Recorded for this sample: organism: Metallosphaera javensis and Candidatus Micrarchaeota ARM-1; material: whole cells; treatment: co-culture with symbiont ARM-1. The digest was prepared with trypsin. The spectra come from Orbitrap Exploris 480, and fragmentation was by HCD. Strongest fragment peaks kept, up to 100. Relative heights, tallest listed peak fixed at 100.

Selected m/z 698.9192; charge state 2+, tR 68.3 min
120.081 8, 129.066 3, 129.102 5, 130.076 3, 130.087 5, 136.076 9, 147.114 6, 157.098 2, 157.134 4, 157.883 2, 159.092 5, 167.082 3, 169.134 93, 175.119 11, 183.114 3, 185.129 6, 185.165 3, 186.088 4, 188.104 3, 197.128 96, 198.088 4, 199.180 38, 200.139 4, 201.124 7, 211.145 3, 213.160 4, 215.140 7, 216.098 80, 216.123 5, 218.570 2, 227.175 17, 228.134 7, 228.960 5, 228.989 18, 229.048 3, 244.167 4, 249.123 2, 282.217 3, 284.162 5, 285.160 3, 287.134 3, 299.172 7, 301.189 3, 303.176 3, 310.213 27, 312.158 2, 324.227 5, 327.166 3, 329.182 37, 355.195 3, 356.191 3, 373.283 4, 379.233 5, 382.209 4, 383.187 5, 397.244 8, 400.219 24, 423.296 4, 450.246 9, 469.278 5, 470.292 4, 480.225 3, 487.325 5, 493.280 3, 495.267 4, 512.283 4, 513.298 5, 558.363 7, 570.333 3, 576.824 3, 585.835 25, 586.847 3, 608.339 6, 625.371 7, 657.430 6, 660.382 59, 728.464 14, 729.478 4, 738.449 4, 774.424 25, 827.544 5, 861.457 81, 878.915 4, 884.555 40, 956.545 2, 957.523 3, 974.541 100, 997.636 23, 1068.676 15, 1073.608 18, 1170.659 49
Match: LLPVISNPLFQR
Reliability: 0.70
Lower-ranked matches: LLPIVSNPLFQR (0.05); something else (0.25)
The order of two neighbouring residues is in doubt.
Precursor neutral mass: 1395.824 Da
Fragment ions for the leading candidate: 175.12 is y1, 303.18 is y2, 450.25 is y3, 660.38 is y5, 774.42 is y6, 861.46 is y7, 974.54 is y8, 1073.61 is y9, 1170.66 is y10, 585.84 is y10 2+, 227.18 is b2, 324.23 is b3, 423.30 is b4, 957.52 is y8-NH3, 576.82 is y10-H2O 2+, 199.18 is a2, 310.21 is int. LPV, 397.24 is int. PVIS, 608.34 is int. PVISNP, 120.08 is imm F